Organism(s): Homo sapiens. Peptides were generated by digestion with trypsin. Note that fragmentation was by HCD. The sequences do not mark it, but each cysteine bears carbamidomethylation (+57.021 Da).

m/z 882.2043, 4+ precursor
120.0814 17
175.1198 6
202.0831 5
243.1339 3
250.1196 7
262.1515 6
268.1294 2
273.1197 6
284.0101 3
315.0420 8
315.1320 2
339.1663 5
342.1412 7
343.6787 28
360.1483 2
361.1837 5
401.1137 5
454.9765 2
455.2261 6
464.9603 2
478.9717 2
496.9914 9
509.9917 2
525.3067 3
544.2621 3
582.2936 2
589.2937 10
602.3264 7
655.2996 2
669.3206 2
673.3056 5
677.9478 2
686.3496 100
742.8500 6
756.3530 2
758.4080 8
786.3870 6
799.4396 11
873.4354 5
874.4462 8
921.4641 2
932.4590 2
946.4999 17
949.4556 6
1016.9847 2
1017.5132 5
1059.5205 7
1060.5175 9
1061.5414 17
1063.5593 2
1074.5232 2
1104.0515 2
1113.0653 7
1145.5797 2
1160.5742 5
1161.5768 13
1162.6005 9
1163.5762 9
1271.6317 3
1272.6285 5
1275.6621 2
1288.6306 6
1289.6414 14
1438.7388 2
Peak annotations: 175.1198: y1 | 262.1515: y2 | 589.2937: y5 | 686.3496: y6 | 343.6787: y6^2 | 799.4396: y7 | 946.4999: y8 | 243.1339: b2 | 544.2621: b5 | 673.3056: b6 | 786.3870: b7 | 949.4556: b8 | 1163.5762: b10 | 669.3206: y6-17 | 655.2996: b6-18 | 1145.5797: b10-18 | 1104.0515: b20-17^2 | 921.4641: a8 | 120.0814: imm(F)
What it could be:
1) LEATEEIYLTPVQRPPDAAEPTSAFLPPTESR | strong, 90%
Organism: Homo sapiens | Neutral mass: 3524.788 Da | Stretches of unproven order: L1-E2, A3-E5, L9-T10, P11-A24, P28-E30